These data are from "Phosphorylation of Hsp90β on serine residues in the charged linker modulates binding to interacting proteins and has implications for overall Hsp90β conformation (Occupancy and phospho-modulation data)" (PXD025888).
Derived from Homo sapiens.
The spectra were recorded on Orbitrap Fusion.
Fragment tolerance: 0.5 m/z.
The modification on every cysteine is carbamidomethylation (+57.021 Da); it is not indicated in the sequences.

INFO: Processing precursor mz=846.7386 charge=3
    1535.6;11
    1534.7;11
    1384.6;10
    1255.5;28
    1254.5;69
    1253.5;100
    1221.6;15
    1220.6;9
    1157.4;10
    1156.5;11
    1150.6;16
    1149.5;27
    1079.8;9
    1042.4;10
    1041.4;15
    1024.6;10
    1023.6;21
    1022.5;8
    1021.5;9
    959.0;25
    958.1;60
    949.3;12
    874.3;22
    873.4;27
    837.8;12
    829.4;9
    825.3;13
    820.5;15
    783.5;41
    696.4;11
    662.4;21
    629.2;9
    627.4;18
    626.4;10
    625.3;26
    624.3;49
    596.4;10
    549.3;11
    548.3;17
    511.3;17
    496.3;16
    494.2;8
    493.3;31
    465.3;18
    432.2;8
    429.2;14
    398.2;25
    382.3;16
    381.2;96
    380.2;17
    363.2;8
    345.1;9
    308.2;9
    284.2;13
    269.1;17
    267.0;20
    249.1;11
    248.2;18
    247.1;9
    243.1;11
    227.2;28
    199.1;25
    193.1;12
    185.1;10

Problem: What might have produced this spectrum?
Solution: ILEHMPVSNQK[+8.0142]PDTDEAEDPEK[+8.0142]
Confidence: confident

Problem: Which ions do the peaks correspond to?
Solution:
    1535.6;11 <unassigned>
    1534.7;11 <unassigned>
    1384.6;10 <unassigned>
    1255.5;28 <unassigned>
    1254.5;69 <y11 isotope>
    1253.5;100 <y11>
    1221.6;15 <unassigned>
    1220.6;9 <unassigned>
    1157.4;10 <unassigned>
    1156.5;11 <y10>
    1150.6;16 <b10 isotope>
    1149.5;27 <b10>
    1079.8;9 <b19^2+>
    1042.4;10 <y9 isotope>
    1041.4;15 <y9>
    1024.6;10 <unassigned>
    1023.6;21 <y18^2+>
    1022.5;8 <unassigned>
    1021.5;9 <b9>
    959.0;25 <unassigned>
    958.1;60 <y17^2+>
    949.3;12 <unassigned>
    874.3;22 <unassigned>
    873.4;27 <unassigned>
    837.8;12 <unassigned>
    829.4;9 <unassigned>
    825.3;13 <y7>
    820.5;15 <b7>
    783.5;41 <unassigned>
    696.4;11 <y6>
    662.4;21 <unassigned>
    629.2;9 <unassigned>
    627.4;18 <y11^2+>
    626.4;10 <y5 isotope>
    625.3;26 <y5>
    624.3;49 <b5>
    596.4;10 <unassigned>
    549.3;11 <unassigned>
    548.3;17 <unassigned>
    511.3;17 <b9^2+>
    496.3;16 <y4>
    494.2;8 <b4 isotope>
    493.3;31 <b4>
    465.3;18 <a4>
    432.2;8 <unassigned>
    429.2;14 <unassigned>
    398.2;25 <unassigned>
    382.3;16 <y3 isotope>
    381.2;96 <y3>
    380.2;17 <unassigned>
    363.2;8 <y3-18>
    345.1;9 <unassigned>
    308.2;9 <unassigned>
    284.2;13 <y2>
    269.1;17 <unassigned>
    267.0;20 <unassigned>
    249.1;11 <unassigned>
    248.2;18 <unassigned>
    247.1;9 <b4^2+>
    243.1;11 <unassigned>
    227.2;28 <b2>
    199.1;25 <a2>
    193.1;12 <unassigned>
    185.1;10 <unassigned>

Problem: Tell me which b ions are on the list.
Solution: b2, b4, b5, b7, b9, b10 and b19.

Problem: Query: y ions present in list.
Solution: y2, y3, y4, y5, y6, y7, y9, y10, y11, y17 and y18.

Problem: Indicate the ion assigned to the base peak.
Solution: m/z 1253.5 represents y11, namely the last 11 residues (PDTDEAEDPEK), charge 1+.